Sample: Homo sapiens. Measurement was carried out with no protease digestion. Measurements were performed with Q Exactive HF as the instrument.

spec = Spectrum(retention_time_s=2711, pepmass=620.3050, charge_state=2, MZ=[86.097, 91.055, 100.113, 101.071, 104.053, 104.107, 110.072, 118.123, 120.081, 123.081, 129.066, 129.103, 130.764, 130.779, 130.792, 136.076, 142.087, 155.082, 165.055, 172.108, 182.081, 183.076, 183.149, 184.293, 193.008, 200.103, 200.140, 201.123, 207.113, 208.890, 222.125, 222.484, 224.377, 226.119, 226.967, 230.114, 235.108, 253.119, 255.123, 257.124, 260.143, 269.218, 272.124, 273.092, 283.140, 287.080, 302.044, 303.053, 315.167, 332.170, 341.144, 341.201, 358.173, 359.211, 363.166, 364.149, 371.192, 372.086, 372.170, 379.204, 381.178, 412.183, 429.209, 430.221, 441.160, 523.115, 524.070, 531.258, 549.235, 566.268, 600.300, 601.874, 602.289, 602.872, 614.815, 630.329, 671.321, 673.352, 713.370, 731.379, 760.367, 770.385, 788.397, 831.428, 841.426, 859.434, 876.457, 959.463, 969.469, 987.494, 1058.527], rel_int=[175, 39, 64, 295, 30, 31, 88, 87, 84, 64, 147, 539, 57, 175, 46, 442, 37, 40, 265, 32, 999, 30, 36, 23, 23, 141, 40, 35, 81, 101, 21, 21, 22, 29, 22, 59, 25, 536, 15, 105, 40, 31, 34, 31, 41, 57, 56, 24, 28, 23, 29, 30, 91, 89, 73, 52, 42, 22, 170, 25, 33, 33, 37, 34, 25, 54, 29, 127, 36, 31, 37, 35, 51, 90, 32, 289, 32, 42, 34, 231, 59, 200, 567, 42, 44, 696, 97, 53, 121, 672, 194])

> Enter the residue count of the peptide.
The peptide has 12 residues.

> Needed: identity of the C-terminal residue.
Tyrosine, i.e. Y.

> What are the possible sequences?
KMVGDVTGAQAY, 99%

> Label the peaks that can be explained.
101.071 = imm. Q; 104.053 = imm. M; 129.066 = internal-GA; 136.076 = imm. Y; 172.108 = internal-AQ-CO; 182.081 = y1; 200.103 = internal-AQ; 201.123 = internal-VT; 230.114 = internal-TGA; 235.108 = y2-H2O; 253.119 = y2; 257.124 = internal-GAQ; 260.143 = b2; 272.124 = internal-VGD; 341.201 = b3-H2O; 358.173 = internal-TGAQ; 359.211 = b3; 363.166 = y3-H2O; 364.149 = y3-NH3; 371.192 = internal-VGDV; 381.178 = y3; 430.221 = b9++; 531.258 = b5; 630.329 = b6; 713.370 = b7-H2O; 731.379 = b7; 770.385 = b8-H2O; 788.397 = b8; 841.426 = b9-H2O; 859.434 = b9; 987.494 = b10; 1058.527 = b11